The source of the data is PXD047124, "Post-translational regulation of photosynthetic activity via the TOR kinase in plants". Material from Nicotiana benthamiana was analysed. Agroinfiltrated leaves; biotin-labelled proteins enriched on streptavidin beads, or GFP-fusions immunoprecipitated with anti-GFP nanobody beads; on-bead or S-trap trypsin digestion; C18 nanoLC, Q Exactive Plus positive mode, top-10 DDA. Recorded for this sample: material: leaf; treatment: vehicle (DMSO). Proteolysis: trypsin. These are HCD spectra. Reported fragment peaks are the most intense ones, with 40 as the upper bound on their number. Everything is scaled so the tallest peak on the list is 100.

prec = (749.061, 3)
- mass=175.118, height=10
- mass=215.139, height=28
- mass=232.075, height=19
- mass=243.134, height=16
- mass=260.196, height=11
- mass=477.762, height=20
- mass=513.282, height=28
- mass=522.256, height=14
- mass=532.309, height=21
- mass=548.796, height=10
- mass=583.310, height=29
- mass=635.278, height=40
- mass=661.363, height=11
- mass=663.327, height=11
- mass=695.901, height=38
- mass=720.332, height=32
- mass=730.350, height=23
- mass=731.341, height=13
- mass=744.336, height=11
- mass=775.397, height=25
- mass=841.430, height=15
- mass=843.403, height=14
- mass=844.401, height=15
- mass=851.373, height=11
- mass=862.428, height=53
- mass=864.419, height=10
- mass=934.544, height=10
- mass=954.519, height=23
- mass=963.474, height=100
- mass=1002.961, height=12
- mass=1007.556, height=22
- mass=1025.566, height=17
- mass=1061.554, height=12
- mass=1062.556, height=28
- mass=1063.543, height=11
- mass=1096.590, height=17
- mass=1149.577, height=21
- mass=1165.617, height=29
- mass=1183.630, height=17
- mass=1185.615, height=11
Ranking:
1) AC(cam)GVTRPVIAASVTSNEGSQLK: almost certain
Formula: C93H161N29O33S | Intensity explained: 62% | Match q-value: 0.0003 | Measured neutral mass: 2244.161 Da | Order not fixed by the main ion series: A1-C2, G3-V8, G18-Q20, L21-K22
Fragment annotation: 232.075 b2, 260.196 y2, 477.762 b9(2+), 513.282 b10(2+), 532.309 y5, 548.796 b11(2+), 583.310 b12-H2O(2+), 661.363 y6, 775.397 y7, 841.430 b8, 844.401 y8-H2O, 862.428 y8, 954.519 b9, 963.474 y9, 1007.556 y20(2+), 1025.566 b10, 1062.556 y10, 1096.590 b11, 1149.577 y11, 1165.617 b12-H2O, 1183.630 b12